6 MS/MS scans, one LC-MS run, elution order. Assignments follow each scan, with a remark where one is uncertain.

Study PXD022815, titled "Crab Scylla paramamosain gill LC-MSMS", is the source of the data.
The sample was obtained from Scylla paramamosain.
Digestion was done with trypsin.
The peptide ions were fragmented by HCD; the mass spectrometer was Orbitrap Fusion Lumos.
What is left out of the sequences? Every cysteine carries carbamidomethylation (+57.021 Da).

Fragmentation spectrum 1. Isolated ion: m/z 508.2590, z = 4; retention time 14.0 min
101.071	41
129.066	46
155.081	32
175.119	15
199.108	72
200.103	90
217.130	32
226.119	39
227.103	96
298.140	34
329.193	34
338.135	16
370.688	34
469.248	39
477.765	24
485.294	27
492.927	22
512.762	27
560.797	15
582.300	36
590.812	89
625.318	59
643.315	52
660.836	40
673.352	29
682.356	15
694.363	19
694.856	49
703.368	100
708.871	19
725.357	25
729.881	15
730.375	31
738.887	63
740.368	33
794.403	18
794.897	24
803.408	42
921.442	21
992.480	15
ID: GAAQPEAPQPETRPDRPGR
Conf.: 99%
Other contenders: none found
Elemental formula: C84H136N30O29; Explained intensity: 69%; Source protein: Calponin-homology (CH) domain-containing protein (O3P69_019218, A0AAW0SWZ8)
Fragment annotation:
101.071	41	a2
129.066	46	b2
155.081	32	internal PG
175.119	15	y1
199.108	72	internal PE-CO
200.103	90	b3
217.130	32	unassigned
226.119	39	internal QP
227.103	96	internal PE
298.140	34	internal PEA
329.193	34	y3
338.135	16	unassigned
370.688	34	unassigned
469.248	39	y12+++
477.765	24	y8++
485.294	27	y4
492.927	22	y13+++
512.762	27	unassigned
560.797	15	unassigned
582.300	36	unassigned
590.812	89	y10++
625.318	59	unassigned
643.315	52	unassigned
660.836	40	unassigned
673.352	29	unassigned
682.356	15	unassigned
694.363	19	y12-H2O++
694.856	49	y12-NH3++
703.368	100	y12++
708.871	19	unassigned
725.357	25	unassigned
729.881	15	y13-H2O++
730.375	31	y13-NH3++
738.887	63	y13++
740.368	33	unassigned
794.403	18	y14-H2O++
794.897	24	y14-NH3++
803.408	42	y14++
921.442	21	unassigned
992.480	15	unassigned

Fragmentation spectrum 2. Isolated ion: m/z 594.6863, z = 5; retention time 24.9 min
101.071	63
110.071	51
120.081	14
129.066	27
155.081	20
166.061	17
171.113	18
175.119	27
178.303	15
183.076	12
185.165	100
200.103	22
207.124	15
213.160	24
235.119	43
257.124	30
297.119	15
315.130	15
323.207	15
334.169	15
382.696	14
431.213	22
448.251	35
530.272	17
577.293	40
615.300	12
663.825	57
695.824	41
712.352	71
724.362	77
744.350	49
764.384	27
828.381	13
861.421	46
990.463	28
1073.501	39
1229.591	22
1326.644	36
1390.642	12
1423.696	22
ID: VLGAQADPHGKFNM(ox)PPGVM(ox)EHFETATR
Conf.: 90%
Other contenders: none found
Elemental formula: C129H197N37O40S2; Explained intensity: 87%
Fragment annotation:
101.071	63	Imm-Q
110.071	51	Imm-H
120.081	14	Imm-F
129.066	27	internal GA
155.081	20	internal PG
166.061	17	unassigned
171.113	18	internal LG
175.119	27	y1
178.303	15	unassigned
183.076	12	unassigned
185.165	100	a2
200.103	22	internal AQ
207.124	15	internal PH-CO
213.160	24	b2
235.119	43	internal PH
257.124	30	internal GAQ
297.119	15	unassigned
315.130	15	internal QAD
323.207	15	b4-H2O
334.169	15	unassigned
382.696	14	unassigned
431.213	22	y7++
448.251	35	y4
530.272	17	unassigned
577.293	40	y5
615.300	12	unassigned
663.825	57	y12-CH4SO++
695.824	41	y12++
712.352	71	y13-CH4SO++
724.362	77	y6
744.350	49	y13++
764.384	27	unassigned
828.381	13	unassigned
861.421	46	y7
990.463	28	y8
1073.501	39	y9-CH4SO
1229.591	22	y11-CH4SO
1326.644	36	y12-CH4SO
1390.642	12	y12
1423.696	22	y13-CH4SO

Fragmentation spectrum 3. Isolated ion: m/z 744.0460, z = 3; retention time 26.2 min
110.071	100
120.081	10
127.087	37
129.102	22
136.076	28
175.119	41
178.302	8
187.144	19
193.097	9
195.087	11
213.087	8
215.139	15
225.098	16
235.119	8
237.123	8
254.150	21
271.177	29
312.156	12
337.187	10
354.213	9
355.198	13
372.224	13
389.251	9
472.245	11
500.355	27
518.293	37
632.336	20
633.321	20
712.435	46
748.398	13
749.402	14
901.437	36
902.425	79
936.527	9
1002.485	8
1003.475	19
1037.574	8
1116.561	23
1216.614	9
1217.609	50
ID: ITYSHFGASQTTSHPDVIIR
Conf.: 90%
Other contenders: none found
Elemental formula: C99H152N28O31; Explained intensity: 39%; Source protein: Basement membrane-specific heparan sulfate proteoglycan core protein-like (O3P69_003489, A0AAW0UHW4)
Fragment annotation:
110.071	100	Imm-H
120.081	10	Imm-F
127.087	37	unassigned
129.102	22	unassigned
136.076	28	Imm-Y
175.119	41	y1
178.302	8	unassigned
187.144	19	a2
193.097	9	unassigned
195.087	11	unassigned
213.087	8	unassigned
215.139	15	b2
225.098	16	unassigned
235.119	8	unassigned
237.123	8	unassigned
254.150	21	unassigned
271.177	29	y2-NH3
312.156	12	internal PDV
337.187	10	unassigned
354.213	9	unassigned
355.198	13	unassigned
372.224	13	unassigned
389.251	9	unassigned
472.245	11	unassigned
500.355	27	y4
518.293	37	unassigned
632.336	20	unassigned
633.321	20	unassigned
712.435	46	y6
748.398	13	unassigned
749.402	14	unassigned
901.437	36	unassigned
902.425	79	unassigned
936.527	9	y8
1002.485	8	unassigned
1003.475	19	unassigned
1037.574	8	y9
1116.561	23	unassigned
1216.614	9	unassigned
1217.609	50	unassigned

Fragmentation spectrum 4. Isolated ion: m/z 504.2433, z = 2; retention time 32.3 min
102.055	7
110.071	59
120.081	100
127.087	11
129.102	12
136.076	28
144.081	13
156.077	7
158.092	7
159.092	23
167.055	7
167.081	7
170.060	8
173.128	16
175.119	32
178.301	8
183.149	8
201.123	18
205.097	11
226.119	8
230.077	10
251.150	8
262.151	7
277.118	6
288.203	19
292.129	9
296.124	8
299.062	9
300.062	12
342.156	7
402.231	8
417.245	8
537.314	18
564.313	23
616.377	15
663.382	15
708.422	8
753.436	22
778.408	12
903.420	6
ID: NDDVFELR
Conf.: 99%
Other contenders: none found
Elemental formula: C43H66N12O16; Explained intensity: 38%
Fragment annotation:
102.055	7	Imm-E
110.071	59	unassigned
120.081	100	Imm-F
127.087	11	unassigned
129.102	12	unassigned
136.076	28	unassigned
144.081	13	unassigned
156.077	7	unassigned
158.092	7	y1-NH3
159.092	23	unassigned
167.055	7	unassigned
167.081	7	unassigned
170.060	8	unassigned
173.128	16	unassigned
175.119	32	y1
178.301	8	unassigned
183.149	8	unassigned
201.123	18	unassigned
205.097	11	unassigned
226.119	8	unassigned
230.077	10	b2
251.150	8	unassigned
262.151	7	unassigned
277.118	6	unassigned
288.203	19	y2
292.129	9	unassigned
296.124	8	unassigned
299.062	9	unassigned
300.062	12	unassigned
342.156	7	unassigned
402.231	8	unassigned
417.245	8	y3
537.314	18	unassigned
564.313	23	y4
616.377	15	unassigned
663.382	15	y5
708.422	8	unassigned
753.436	22	unassigned
778.408	12	y6
903.420	6	unassigned

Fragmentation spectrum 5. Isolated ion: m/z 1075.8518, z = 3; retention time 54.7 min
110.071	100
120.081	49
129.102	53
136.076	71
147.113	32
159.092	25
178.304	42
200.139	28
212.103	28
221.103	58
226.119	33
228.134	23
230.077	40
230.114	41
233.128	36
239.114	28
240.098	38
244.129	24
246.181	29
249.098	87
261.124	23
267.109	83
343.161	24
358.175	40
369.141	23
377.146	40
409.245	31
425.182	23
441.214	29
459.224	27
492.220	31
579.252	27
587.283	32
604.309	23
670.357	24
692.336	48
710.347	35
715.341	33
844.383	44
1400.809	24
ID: EHKDSLPPYTQQELEFDGVNIDNFYVK
Conf.: 60%
Other contenders: something unlisted (40%)
Fragment annotation:
110.071	100	Imm-H
120.081	49	Imm-F
129.102	53	y1-H2O
136.076	71	Imm-Y
147.113	32	y1
159.092	25	unassigned
178.304	42	unassigned
200.139	28	internal NI-CO
212.103	28	internal TQ-H2O
221.103	58	unassigned
226.119	33	unassigned
228.134	23	internal NI
230.077	40	internal DN
230.114	41	internal TQ
233.128	36	internal PY-CO
239.114	28	a2
240.098	38	unassigned
244.129	24	internal KD
246.181	29	y2
249.098	87	b2-H2O
261.124	23	internal PY
267.109	83	b2
343.161	24	internal NID
358.175	40	internal PPY
369.141	23	unassigned
377.146	40	internal DNF
409.245	31	y3
425.182	23	internal NFY
441.214	29	unassigned
459.224	27	internal PPYT
492.220	31	b4-H2O
579.252	27	b5-H2O
587.283	32	internal PPYTQ
604.309	23	unassigned
670.357	24	y5
692.336	48	b6-H2O
710.347	35	b6
715.341	33	internal PPYTQQ
844.383	44	unassigned
1400.809	24	unassigned

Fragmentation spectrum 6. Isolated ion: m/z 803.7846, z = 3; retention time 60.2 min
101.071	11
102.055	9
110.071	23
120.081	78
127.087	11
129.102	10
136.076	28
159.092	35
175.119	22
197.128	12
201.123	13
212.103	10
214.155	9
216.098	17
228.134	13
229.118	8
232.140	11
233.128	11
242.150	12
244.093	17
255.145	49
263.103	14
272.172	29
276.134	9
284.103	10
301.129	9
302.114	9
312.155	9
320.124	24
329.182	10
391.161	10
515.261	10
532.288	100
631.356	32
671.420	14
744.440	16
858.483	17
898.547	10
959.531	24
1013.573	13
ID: QILLITDGEVTNVDQVVQLVGR
Conf.: 90%
Other contenders: none found
Elemental formula: C105H181N29O35; Explained intensity: 14%; Source protein: Uncharacterized protein (O3P69_018790, A0AAW0SRS4)
Fragment annotation:
101.071	11	a1
102.055	9	Imm-E
110.071	23	unassigned
120.081	78	unassigned
127.087	11	unassigned
129.102	10	unassigned
136.076	28	unassigned
159.092	35	unassigned
175.119	22	y1
197.128	12	unassigned
201.123	13	unassigned
212.103	10	unassigned
214.155	9	a2
216.098	17	unassigned
228.134	13	unassigned
229.118	8	unassigned
232.140	11	y2
233.128	11	unassigned
242.150	12	b2
244.093	17	unassigned
255.145	49	unassigned
263.103	14	unassigned
272.172	29	unassigned
276.134	9	unassigned
284.103	10	unassigned
301.129	9	unassigned
302.114	9	unassigned
312.155	9	unassigned
320.124	24	unassigned
329.182	10	unassigned
391.161	10	unassigned
515.261	10	unassigned
532.288	100	unassigned
631.356	32	unassigned
671.420	14	y6
744.440	16	unassigned
858.483	17	unassigned
898.547	10	y8
959.531	24	unassigned
1013.573	13	y9
Apparently also in the isolation window: FDGALNVDLTEFQTNLVPYPR (3+, m/z 803.74): 263.103 -> b2 | 272.172 -> y2 | 320.124 -> b3 | 391.161 -> b4 | 532.288 -> y4 | 631.356 -> y5 | 744.440 -> y6 | 858.483 -> y7 | 959.531 -> y8